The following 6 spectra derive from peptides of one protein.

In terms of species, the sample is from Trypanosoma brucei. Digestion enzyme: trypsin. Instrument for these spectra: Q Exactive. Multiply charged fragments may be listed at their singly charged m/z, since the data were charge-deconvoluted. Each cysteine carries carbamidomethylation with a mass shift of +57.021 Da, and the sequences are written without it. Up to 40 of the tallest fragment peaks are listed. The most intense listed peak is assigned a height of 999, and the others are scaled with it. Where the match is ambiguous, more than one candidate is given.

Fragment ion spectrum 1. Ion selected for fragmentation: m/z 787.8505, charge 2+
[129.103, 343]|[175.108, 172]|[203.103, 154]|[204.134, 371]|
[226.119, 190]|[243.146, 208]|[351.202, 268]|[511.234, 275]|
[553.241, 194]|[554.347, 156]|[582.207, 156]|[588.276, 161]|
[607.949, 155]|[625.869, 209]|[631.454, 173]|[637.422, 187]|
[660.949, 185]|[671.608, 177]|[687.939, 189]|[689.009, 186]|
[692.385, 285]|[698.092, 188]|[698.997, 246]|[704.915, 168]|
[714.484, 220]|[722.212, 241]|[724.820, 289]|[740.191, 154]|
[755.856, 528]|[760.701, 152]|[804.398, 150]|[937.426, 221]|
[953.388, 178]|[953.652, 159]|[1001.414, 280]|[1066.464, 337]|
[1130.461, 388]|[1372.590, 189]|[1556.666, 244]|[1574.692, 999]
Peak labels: 204.13 = y2, 351.20 = y3, 511.23 = y4, 1001.41 = y8, 1130.46 = y9, 1372.59 = y11, 203.10 = b2, 129.10 = y1-H2O, 937.43 = y8-CH4SO, 1066.46 = y9-CH4SO, 175.11 = a2, 755.86 = precursor-CH4SO²⁺, 1574.69 = precursor
Possible peptides:
  TTNKETNM[+15.9949]QCFGK, probability 0.99

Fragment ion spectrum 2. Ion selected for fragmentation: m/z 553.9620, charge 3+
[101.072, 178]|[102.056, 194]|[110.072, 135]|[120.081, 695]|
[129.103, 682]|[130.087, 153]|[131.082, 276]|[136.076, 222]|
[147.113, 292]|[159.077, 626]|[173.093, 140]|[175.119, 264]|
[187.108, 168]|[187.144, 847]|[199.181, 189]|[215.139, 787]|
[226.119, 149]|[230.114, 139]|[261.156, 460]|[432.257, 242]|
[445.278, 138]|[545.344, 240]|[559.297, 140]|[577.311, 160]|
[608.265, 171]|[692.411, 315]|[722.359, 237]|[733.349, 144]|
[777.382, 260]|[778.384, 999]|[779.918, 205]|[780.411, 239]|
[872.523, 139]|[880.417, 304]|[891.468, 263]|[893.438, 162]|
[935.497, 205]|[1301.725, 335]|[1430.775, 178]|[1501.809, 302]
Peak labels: 147.11 = y1, 261.16 = y2, 131.08 = y2²⁺, 445.28 = y4, 872.52 = y8, 1301.73 = y12, 1430.78 = y13, 1501.81 = y14, 779.92 = y15²⁺, 159.08 = b2, 230.11 = b3, 129.10 = y1-H2O, 130.09 = y1-NH3, 101.07 = imm. Q, 102.06 = imm. E
Possible peptides:
  TGAEGQMLKEAVAINK, probability 0.99

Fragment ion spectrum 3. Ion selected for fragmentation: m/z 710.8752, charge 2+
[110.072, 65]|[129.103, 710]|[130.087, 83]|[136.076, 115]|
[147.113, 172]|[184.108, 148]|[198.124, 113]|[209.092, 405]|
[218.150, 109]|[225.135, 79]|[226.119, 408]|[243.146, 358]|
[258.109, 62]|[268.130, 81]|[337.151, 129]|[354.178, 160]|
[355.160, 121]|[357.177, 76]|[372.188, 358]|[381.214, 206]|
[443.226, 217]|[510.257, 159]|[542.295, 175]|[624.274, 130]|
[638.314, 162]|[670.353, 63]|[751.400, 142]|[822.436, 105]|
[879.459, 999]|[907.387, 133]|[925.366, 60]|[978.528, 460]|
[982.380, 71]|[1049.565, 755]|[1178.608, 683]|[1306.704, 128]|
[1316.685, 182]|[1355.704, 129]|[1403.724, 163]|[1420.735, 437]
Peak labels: 147.11 = y1, 218.15 = y2, 381.21 = y3, 510.26 = y4, 638.31 = y5, 751.40 = y6, 822.44 = y7, 879.46 = y8, 978.53 = y9, 1049.57 = y10, 1178.61 = y11, 1306.70 = y12, 243.15 = b2, 372.19 = b3, 443.23 = b4, 542.30 = b5, 670.35 = b7, 129.10 = y1-H2O, 130.09 = y1-NH3, 225.14 = b2-H2O, 226.12 = b2-NH3, 354.18 = b3-H2O, 355.16 = b3-NH3, 258.11 = int QE, 357.18 = int EAVG, 136.08 = imm. Y
Possible peptides:
  NKEAVGALQEYAK, probability 0.99

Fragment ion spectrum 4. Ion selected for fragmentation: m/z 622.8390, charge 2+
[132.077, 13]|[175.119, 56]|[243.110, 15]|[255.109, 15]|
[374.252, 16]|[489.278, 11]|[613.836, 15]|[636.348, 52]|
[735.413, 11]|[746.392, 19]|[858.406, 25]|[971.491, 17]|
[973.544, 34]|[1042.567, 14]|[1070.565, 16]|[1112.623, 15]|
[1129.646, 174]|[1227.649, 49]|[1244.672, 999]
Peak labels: 175.12 = y1, 973.54 = y9, 1129.65 = y10, 858.41 = b8, 971.49 = b9, 1070.57 = b10, 1112.62 = y10-NH3, 255.11 = b2-NH3, 1042.57 = a10, 613.84 = precursor-H2O²⁺, 1244.67 = precursor
Possible peptides:
  DRGSNSQLLVR, probability 0.99

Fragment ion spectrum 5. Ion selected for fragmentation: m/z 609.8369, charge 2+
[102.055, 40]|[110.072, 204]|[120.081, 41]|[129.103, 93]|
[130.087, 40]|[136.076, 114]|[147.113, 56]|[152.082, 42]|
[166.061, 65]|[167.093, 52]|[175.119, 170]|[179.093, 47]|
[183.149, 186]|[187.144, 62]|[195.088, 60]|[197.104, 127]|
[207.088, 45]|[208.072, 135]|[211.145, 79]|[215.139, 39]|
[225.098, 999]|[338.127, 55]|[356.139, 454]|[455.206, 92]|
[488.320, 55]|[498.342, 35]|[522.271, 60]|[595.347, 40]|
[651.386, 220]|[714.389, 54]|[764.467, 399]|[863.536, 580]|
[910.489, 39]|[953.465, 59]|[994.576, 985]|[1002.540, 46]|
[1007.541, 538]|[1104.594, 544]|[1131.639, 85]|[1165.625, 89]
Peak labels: 175.12 = y1, 488.32 = y4, 651.39 = y5, 764.47 = y6, 863.54 = y7, 994.58 = y8, 1131.64 = y9, 225.10 = b2, 356.14 = b3, 455.21 = b4, 207.09 = b2-H2O, 338.13 = b3-H2O, 197.10 = a2, 187.14 = int IT-CO, 215.14 = int IT, 110.07 = imm. H, 136.08 = imm. Y
Possible peptides:
  SHMVLYITVR, probability 0.99

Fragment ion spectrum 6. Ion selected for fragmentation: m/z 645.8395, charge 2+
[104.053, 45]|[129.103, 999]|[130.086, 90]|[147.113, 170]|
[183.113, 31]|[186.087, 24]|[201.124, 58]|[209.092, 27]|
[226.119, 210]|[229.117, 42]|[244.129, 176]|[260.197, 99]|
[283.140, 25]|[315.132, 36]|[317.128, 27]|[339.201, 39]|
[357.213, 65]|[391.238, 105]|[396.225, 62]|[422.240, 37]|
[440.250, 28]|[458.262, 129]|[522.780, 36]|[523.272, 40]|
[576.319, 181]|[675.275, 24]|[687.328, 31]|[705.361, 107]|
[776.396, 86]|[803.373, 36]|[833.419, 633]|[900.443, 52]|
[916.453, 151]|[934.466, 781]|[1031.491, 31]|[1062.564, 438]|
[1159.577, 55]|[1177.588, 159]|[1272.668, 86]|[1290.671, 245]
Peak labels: 147.11 = y1, 260.20 = y2, 391.24 = y3, 576.32 = y5, 705.36 = y6, 776.40 = y7, 833.42 = y8, 934.47 = y9, 1062.56 = y10, 1177.59 = y11, 229.12 = b2, 357.21 = b3, 458.26 = b4, 900.44 = b9, 1031.49 = b10, 129.10 = y1-H2O, 130.09 = y1-NH3, 916.45 = y9-H2O, 522.78 = y10-H2O²⁺, 523.27 = y10-NH3²⁺, 1159.58 = y11-H2O, 339.20 = b3-H2O, 440.25 = b4-H2O, 201.12 = a2, 1290.67 = precursor, 186.09 = int GQ, 244.13 = int DK, 315.13 = int EGQ, 317.13 = int GQM, 104.05 = imm. M
Possible peptides:
  LDKTGAEGQMLK, probability 0.99

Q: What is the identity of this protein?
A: Kinesin-like protein (Tb10.61.1750, Q388B7).

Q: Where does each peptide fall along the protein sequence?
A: NKEAVGALQEYAK (346-358), DRGSNSQLLVR (454-464), SHMVLYITVR (690-699), TTNKETNMQCFGK (700-712), LDKTGAEGQMLK (724-735), TGAEGQMLKEAVAINK (727-742).

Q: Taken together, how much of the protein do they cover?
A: Covered residues: 66/820 (8%).